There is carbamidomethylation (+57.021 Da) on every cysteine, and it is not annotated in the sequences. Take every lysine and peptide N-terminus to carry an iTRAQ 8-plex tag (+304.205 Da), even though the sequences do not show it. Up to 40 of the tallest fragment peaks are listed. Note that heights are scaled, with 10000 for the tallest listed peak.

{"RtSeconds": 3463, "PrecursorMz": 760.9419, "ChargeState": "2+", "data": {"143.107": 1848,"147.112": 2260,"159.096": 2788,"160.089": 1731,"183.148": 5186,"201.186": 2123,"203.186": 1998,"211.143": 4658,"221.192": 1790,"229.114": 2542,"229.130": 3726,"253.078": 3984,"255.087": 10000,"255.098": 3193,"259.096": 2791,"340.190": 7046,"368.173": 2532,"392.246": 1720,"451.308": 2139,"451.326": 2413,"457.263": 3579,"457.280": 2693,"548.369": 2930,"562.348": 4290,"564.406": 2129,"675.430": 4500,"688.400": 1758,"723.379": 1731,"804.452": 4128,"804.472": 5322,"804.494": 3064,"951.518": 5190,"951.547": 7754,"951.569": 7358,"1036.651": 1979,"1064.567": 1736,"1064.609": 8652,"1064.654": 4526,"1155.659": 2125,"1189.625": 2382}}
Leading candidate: SLGLEFIPLEV - 0.50; alternatively SLGIEFIPLEV - 0.50
Peaks accounted for under the best match: 951.55 = b_6 | 804.47 = b_5 | 675.43 = b_4 | 562.35 = b_3 | 457.26 = y_4 | 229.11 = y_2-18 | 392.25 = b_1

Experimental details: Organism: Arachis hypogaea. Sample details: run type: fraction series; material: shell; extract: high-pH reversed-phase peptide fraction; itraq channels: mixed treatment conditions. Digestion protease: trypsin. Measurements were performed with TripleTOF 5600 as the instrument.